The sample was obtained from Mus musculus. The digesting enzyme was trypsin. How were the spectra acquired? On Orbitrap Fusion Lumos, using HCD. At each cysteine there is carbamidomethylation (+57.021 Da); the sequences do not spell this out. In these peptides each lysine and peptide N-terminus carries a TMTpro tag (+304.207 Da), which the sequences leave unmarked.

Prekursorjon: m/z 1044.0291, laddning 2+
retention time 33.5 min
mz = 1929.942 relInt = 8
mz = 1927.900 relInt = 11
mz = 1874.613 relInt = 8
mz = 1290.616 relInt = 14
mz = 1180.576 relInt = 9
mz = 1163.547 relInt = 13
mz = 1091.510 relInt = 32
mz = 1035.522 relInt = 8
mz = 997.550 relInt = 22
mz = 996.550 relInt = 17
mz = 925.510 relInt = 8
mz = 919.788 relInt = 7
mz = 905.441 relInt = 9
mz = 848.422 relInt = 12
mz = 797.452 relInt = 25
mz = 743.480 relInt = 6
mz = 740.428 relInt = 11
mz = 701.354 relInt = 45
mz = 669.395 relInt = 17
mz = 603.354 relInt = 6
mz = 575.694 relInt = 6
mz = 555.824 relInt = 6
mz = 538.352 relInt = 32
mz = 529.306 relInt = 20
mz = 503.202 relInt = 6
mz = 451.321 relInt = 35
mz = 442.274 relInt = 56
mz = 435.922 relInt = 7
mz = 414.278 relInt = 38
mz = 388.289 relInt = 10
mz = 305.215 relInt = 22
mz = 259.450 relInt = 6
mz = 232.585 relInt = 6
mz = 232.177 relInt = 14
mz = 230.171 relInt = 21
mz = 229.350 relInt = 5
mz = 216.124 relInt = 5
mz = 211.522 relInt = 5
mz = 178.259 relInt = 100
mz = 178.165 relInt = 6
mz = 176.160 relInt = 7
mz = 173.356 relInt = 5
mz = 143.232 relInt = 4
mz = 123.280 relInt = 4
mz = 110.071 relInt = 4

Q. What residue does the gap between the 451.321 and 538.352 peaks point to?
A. The observed gap, 87.031, agrees with the residue mass of serine (S), 87.032.

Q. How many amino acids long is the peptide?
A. A total of 15 residues.

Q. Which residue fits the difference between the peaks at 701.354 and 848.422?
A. Gap of 147.068 observed, consistent with residue mass 147.068 for phenylalanine (F).

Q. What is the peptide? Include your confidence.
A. HSGDFGADAQGAMSK (prob. 0.99)

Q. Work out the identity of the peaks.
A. 451.321 (y1 +K); 538.352 (y2 +S); 669.395 (y3 +M); 740.428 (y4 +A); 797.452 (y5 +G); 925.510 (y6 +Q); 996.550 (y7 +A); 442.274 (b1 +H); 529.306 (b2 +S); 701.354 (b4 +GD); 848.422 (b5 +F); 905.441 (b6 +G); 1091.510 (b8 +AD); 1290.616 (b10 +AQ); 414.278 (a1); 1035.522 (p-NH3^2); 110.071 (Imm-H); 305.215 (tag ion)